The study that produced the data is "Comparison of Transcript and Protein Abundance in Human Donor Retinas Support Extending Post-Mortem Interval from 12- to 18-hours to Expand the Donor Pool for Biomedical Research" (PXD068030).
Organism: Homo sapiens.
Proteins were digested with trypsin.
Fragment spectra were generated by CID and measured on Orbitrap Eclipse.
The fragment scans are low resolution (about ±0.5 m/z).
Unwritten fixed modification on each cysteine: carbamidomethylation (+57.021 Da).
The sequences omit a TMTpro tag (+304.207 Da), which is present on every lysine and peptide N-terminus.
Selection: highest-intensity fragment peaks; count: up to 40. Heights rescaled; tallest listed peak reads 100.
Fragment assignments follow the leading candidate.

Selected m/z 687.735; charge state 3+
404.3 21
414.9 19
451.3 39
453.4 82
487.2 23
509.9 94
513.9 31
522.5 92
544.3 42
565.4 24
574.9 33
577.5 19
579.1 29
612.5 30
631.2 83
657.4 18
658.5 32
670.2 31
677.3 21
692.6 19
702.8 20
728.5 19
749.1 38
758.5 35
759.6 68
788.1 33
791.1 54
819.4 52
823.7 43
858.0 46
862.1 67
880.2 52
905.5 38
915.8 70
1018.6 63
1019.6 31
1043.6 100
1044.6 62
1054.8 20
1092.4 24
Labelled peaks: 487.2 y5 | 544.3 y6 +G | 657.4 y7 +I | 728.5 y8 +A | 1043.6 y11 +PSM | 522.5 y11++ | 579.1 y12++ +I | 404.3 b1 +V | 758.5 b5 | 905.5 b6 +F | 1018.6 b7 +I | 702.8 b11++ | 759.6 b12++ +I | 788.1 b13++ +G | 823.7 b14++ +A | 880.2 b15++ +I | 915.8 b16++ +A | 658.5 b10-H2O++ | 1019.6 b7 13C | 1044.6 y11 13C
Rank 1: VPSGLFIPSMAIGAIAGR - 90%
Mods: only the fixed ones
Chemical formula: C88[13C]7H158N22[15N]2O24S
Calculated mass: 2060.1777 Da
Source protein: H(+)/Cl(-) exchange transporter 3 (CLCN3, P51790)
Position in protein: 522-539
Protein's organism: Homo sapiens
Observed mass: 2060.183 Da
Order not fixed by the main ion series: P2-L5, P8-M10, G17-R18